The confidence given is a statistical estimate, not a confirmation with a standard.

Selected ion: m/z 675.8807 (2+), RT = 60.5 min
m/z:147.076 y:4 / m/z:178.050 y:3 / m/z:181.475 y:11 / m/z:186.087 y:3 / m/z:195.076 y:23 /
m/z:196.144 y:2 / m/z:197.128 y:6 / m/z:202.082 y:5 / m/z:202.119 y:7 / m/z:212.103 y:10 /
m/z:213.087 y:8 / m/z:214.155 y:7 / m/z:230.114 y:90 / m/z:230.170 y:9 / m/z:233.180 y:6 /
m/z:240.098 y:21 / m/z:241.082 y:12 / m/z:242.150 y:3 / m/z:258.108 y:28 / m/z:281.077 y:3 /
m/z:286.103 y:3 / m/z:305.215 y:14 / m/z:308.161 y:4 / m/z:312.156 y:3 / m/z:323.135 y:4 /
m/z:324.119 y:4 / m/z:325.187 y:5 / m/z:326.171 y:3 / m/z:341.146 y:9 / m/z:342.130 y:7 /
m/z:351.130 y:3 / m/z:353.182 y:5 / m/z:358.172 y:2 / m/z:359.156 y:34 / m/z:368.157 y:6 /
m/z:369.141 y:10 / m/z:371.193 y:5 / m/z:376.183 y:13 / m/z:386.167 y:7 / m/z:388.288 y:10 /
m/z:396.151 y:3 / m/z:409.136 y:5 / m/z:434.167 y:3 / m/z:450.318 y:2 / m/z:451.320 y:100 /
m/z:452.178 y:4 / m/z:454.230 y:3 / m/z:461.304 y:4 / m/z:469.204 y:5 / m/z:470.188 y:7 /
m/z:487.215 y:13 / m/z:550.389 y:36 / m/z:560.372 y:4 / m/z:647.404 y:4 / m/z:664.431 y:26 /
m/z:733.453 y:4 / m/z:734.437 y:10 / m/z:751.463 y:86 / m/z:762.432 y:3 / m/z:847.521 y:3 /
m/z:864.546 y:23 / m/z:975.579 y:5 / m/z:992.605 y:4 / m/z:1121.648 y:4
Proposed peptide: TQEQISNVK[+304.2071]
Confidence: 99%
Formula: C51[13C]7H100N14[15N]2O20
Error: -0.5 ppm
Explained intensity: 77%
Bond coverage: 7 of 8
Measured neutral mass: 1349.747 Da
What each peak is: internal-SN at 202.08, a2 at 202.12, b2-H2O at 212.10, b2-NH3 at 213.09, internal-QI-CO at 214.16, b2 at 230.11, internal-QE-H2O at 240.10, internal-QI at 242.15, internal-QE at 258.11, whole tag at 305.22, b3-H2O at 341.15, b3-NH3 at 342.13, internal-EQI-H2O at 353.18, b3 at 359.16, internal-QEQ-H2O at 368.16, internal-EQI at 371.19, internal-QEQ at 386.17, y1 at 451.32, b4-H2O at 469.20, b4-NH3 at 470.19, b4 at 487.22, y2 at 550.39, y3-NH3 at 647.40, y3 at 664.43, y4-H2O at 733.45, y4-NH3 at 734.44, y4 at 751.46, y5-NH3 at 847.52, y5 at 864.55, y6-NH3 at 975.58, y6 at 992.61, y7 at 1121.65

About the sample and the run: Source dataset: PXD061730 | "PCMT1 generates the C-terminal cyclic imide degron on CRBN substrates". Species listed for the study: Homo sapiens and Mus musculus. Sample conditions: run type: fraction series; material: hippocampus; tmt channels: wild type and Crbn knockout mice (4 each); fraction: 10. Cleaved with trypsin. MS2 spectra: HCD, acquired on Orbitrap Eclipse.